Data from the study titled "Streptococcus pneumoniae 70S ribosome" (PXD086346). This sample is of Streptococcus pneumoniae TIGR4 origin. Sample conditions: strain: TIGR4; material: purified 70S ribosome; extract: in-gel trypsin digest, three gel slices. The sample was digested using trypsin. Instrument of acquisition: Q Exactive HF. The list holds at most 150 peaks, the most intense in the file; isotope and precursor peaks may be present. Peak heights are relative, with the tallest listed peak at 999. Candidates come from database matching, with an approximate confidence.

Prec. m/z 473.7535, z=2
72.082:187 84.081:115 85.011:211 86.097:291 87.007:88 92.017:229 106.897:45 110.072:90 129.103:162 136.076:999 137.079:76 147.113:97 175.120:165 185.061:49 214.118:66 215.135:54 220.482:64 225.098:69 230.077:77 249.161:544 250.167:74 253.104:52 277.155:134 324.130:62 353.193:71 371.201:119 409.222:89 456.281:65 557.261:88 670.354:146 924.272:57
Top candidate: YLLADHSK
Match confidence: good
Mods: none | Intensity explained: 66% | Backbone bonds with an ion: 4 of 7 | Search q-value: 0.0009 | Species: Streptococcus pneumoniae
Fragment annotation: 84.081 (imm K-NH3); 86.097 (imm L/I); 110.072 (imm H); 129.103 (y1-H2O); 136.076 (imm Y); 137.079 (imm Y iso1); 147.113 (y1); 225.098 (HS internal); 249.161 (a2); 277.155 (b2); 324.130 (ADH internal); 353.193 (y3-H2O); 371.201 (y3); 557.261 (y5); 670.354 (y6)